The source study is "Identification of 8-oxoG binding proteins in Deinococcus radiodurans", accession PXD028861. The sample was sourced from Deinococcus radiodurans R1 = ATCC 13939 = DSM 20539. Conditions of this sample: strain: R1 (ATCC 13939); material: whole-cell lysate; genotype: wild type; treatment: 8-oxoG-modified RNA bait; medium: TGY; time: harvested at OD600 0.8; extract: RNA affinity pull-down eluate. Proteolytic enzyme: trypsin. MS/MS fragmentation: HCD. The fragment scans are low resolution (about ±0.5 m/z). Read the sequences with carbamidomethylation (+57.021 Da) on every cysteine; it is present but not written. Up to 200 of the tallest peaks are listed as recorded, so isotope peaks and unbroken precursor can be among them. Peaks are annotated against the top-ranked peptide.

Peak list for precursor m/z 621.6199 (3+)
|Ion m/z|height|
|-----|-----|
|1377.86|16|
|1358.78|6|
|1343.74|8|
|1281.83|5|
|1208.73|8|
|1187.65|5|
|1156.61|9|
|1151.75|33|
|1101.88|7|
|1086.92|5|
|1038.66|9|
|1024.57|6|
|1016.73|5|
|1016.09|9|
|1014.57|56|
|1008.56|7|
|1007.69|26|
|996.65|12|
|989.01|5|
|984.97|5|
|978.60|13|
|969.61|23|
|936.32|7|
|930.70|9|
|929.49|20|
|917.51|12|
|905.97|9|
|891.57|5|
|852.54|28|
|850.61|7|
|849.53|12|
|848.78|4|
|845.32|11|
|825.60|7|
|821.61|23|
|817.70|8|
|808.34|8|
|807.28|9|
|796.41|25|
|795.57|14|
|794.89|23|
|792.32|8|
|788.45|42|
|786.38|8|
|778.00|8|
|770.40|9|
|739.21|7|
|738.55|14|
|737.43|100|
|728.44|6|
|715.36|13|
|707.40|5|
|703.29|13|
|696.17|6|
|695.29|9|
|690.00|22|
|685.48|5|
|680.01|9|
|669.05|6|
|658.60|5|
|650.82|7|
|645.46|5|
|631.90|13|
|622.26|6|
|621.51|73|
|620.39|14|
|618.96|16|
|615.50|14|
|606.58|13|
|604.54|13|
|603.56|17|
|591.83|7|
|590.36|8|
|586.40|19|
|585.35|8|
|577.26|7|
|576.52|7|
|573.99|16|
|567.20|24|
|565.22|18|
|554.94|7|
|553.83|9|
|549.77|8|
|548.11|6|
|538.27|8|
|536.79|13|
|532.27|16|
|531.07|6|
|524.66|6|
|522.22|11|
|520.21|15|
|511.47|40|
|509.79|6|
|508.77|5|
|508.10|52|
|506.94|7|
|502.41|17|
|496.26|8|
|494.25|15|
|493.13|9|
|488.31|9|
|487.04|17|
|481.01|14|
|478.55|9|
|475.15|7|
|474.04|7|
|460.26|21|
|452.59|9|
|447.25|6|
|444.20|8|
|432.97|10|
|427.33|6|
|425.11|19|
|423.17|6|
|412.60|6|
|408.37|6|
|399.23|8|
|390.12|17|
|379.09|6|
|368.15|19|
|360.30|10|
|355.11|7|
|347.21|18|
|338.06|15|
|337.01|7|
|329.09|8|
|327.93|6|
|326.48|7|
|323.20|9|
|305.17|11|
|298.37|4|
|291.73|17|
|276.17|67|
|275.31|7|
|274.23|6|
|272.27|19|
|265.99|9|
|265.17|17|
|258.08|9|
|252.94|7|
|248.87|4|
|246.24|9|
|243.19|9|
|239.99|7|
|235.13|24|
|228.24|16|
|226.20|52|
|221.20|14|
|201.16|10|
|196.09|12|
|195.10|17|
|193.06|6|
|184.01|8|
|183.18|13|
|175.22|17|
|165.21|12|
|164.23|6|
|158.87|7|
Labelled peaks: y1 (175.22); b2 or y2 (276.17); b3 (390.12); y4 (502.41); y9^2 (508.10); b9^2 (538.27); b10^2 (573.99); y10^2 (576.52); y13^2 (737.43); y7-H2O (770.40); y7 (788.45); b7 or y15-H2O^2 (849.53); y8 (917.51); y9 (1014.57); y10 (1151.75)
Best match: M[+15.9949]QNPPQHPEAQSPETR
Reliability: 0.99
PTMs: oxidation on M1 | Chemical formula: C76H119N25O28S | Precursor error: +0.1 ppm | Explained intensity: 22% | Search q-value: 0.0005 | Order not shown by the fragments: M1-N3, P4-Q6, Q11-S12, P13-T15